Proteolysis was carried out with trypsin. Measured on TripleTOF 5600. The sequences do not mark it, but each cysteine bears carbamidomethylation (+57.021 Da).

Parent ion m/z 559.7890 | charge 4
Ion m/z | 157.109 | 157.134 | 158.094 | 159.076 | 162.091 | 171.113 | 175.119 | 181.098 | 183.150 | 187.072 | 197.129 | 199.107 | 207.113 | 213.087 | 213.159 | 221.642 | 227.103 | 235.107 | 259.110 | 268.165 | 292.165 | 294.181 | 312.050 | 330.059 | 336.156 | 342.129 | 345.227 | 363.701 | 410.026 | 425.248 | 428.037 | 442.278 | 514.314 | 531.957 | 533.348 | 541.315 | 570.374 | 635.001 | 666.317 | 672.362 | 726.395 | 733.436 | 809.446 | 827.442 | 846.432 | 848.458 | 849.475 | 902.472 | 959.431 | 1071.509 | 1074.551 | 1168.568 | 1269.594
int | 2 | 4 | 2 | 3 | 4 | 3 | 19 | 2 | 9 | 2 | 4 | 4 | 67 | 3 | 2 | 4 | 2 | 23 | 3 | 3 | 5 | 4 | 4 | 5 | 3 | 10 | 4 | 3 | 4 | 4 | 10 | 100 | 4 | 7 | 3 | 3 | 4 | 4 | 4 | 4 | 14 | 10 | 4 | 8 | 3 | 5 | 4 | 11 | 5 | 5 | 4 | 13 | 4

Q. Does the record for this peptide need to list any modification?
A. No.

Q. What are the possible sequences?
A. SFTPLFRPDTPEDYKPVAR, confident

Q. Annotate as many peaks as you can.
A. 442.28: y4, 207.11: a2, 235.11: b2, 175.12: y1, 726.40: int PLFRPD, 902.47: y15^2+, 733.44: y6, 342.13: int PED, 848.46: y7, 292.17: int YK, 197.13: int PV, 570.37: y5, 425.25: y4-NH3, 221.64: y4^2+, 1074.55: y9, 345.23: y3, 514.31: int PLFR, 849.48: b7, 199.11: int TP, 336.16: b3, 213.09: int PD, 268.17: int PVA, 171.11: int VA, 227.10: int PE, 157.11: y1-H2O, 181.10: int TP-H2O, 158.09: y1-NH3

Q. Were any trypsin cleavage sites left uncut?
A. No.

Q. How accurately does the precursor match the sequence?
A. Since the calculated m/z is 559.7904, the error works out to -2.5 ppm.